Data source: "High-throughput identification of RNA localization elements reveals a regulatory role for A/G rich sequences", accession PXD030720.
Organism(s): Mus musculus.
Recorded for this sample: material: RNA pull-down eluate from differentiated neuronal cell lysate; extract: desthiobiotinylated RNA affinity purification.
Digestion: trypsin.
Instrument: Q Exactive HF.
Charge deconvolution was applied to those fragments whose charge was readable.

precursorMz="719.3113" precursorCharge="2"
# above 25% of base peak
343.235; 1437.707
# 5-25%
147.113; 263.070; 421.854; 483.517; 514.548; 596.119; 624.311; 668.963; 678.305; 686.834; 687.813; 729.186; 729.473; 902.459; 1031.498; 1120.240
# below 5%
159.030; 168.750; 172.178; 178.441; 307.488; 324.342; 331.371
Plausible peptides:
1) GSDM[Oxidation]ESTQDQPVK - 90%
PTMs: oxidation on M4; Formula: C56H92N16O26S; Calculated mass: 1436.6089 Da; Mass error: -0.6 ppm; Cleavages seen: 4 of 12; Source protein: Glycylpeptide N-tetradecanoyltransferase 1 (Nmt1, O70310); Organism: Mus musculus; Measured neutral mass: 1436.608 Da
Fragment ions: {"147.113": "y1", "343.235": "y3", "902.459": "y8", "1031.498": "y9"}